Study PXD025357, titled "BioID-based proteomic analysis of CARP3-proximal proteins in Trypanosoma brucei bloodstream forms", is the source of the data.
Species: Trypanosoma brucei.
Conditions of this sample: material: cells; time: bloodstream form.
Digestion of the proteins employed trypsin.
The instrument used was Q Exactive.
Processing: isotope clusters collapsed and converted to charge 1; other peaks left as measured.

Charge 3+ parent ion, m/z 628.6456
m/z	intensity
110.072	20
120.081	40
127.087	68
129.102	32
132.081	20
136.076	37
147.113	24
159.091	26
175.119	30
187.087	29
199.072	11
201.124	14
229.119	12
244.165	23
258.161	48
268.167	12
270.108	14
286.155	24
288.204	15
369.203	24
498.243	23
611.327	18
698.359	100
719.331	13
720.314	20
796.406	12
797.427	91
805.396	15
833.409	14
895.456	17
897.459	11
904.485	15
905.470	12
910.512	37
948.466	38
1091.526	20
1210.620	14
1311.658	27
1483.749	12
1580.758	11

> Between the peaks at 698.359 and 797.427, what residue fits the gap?
The two peaks differ by 99.068; this matches valine (V), residue mass 99.068.

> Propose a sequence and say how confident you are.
{"VWDTATGNEIVSLEGHR": 0.99}

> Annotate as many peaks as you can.
* 175.119 = y1 +R
* 369.203 = y3 +GH
* 498.243 = y4 +E
* 611.327 = y5 +L
* 698.359 = y6 +S
* 797.427 = y7 +V
* 910.512 = y8 +I
* 1210.620 = y11 +GNE
* 1311.658 = y12 +T
* 1483.749 = y14 +TA
* 286.155 = b2 +VW
* 1580.758 = y15-H2O
* 258.161 = a2
* 201.124 = internal SL
* 110.072 = Imm-H
* 159.091 = Imm-W

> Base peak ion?
m/z 698.359, ion y6, the last 6 residues (SLEGHR), charge 1+.

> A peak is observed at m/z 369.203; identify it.
The ion y3 gives the peak at m/z 369.203; it corresponds to the last 3 residues (GHR), charge 1+.

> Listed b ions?
b2.